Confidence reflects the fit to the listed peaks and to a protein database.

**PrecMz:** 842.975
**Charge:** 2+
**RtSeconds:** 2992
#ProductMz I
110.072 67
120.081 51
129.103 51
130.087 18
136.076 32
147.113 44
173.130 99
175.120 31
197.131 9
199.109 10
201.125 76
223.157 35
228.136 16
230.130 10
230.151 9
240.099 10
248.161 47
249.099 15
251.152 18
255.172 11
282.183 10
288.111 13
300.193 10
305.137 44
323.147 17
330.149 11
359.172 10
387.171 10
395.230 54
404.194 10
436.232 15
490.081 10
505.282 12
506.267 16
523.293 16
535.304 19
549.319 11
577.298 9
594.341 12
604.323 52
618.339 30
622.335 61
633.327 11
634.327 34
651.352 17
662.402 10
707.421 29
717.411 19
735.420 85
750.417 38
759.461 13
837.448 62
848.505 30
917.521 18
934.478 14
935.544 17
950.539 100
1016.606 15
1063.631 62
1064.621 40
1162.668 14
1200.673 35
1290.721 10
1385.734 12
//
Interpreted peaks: 147.113 = y1 +K; 248.161 = y2 +T; 395.230 = y3 +F; 523.293 = y4 +Q; 651.352 = y5 +Q; 750.417 = y6 +V; 837.448 = y7 +S; 950.539 = y8 +L; 1063.631 = y9 +I; 1200.673 = y10 +H; 201.125 = b2 +SL; 300.193 = b3 +V; 622.335 = b6 +GQH; 735.420 = b7 +I; 848.505 = b8 +L; 935.544 = b9 +S; 1162.668 = b11 +VQ; 1290.721 = b12 +Q; 129.103 = y1-H2O; 130.087 = y1-NH3; 230.151 = y2-H2O; 505.282 = y4-H2O; 506.267 = y4-NH3; 634.327 = y5-NH3; 282.183 = b3-H2O; 604.323 = b6-H2O; 717.411 = b7-H2O; 917.521 = b9-H2O; 1016.606 = b10-H2O; 173.130 = a2; 594.341 = a6; 707.421 = a7; 223.157 = int(HI-CO); 228.136 = int(VQ); 251.152 = int(HI); 323.147 = int(GQH); 404.194 = int(QQF); 436.232 = int(GQHI); 110.072 = immonium H; 120.081 = immonium F
First choice: SLVGQHILSVQQFTK (prob. 0.99)
Modifications: none | Explained intensity: 78% | Bonds covered: 12 of 14 | Stretches of unproven order: S1-L2, G4-Q5

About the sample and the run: The biological source of the sample is Homo sapiens. Fragmentation was carried out by HCD.